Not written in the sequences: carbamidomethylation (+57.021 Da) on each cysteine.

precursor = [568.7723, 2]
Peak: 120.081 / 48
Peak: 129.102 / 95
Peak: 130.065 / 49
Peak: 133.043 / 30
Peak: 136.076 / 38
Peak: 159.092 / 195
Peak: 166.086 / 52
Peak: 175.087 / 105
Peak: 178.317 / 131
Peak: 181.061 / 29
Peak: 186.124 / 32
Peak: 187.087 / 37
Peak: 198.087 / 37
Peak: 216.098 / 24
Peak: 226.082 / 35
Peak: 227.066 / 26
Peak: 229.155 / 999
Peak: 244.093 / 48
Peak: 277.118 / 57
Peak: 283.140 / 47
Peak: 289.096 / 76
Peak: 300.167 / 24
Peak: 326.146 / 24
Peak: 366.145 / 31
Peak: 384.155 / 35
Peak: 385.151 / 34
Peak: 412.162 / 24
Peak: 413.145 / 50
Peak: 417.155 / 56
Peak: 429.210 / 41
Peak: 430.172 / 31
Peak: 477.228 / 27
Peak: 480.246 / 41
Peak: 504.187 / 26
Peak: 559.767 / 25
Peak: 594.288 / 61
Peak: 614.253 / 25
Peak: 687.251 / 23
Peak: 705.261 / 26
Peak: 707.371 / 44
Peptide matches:
1) QDWLNGKEF | secure
Molecular formula: C52H73N13O16
Calculated monoisotopic mass: 1135.5298 Da
Mass error: +0.2 ppm
Explained intensity: 30%
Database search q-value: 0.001
Precursor neutral mass: 1135.530 Da
Ion assignments:
m/z 159.09: W immonium
m/z 594.29: y5
m/z 277.12: y2-H2O
m/z 166.09: y1
m/z 413.15: b3-NH3
m/z 120.08: F immonium
m/z 244.09: b2
m/z 707.37: y6
m/z 480.25: y4
m/z 429.21: int NGKE
m/z 226.08: b2-H2O
m/z 430.17: b3
m/z 477.23: b8-H2O^2
m/z 227.07: b2-NH3
m/z 559.77: p-H2O^2
m/z 412.16: b3-H2O
m/z 216.10: a2
m/z 300.17: int NGK

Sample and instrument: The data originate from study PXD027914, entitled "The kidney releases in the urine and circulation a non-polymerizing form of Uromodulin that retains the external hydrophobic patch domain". Taxonomy: Homo sapiens. Sample details: method: Orbitrap Fusion Lumos, chymotrypsin digest, EThcD. Digested with chymotrypsin. MS/MS fragmentation: HCD.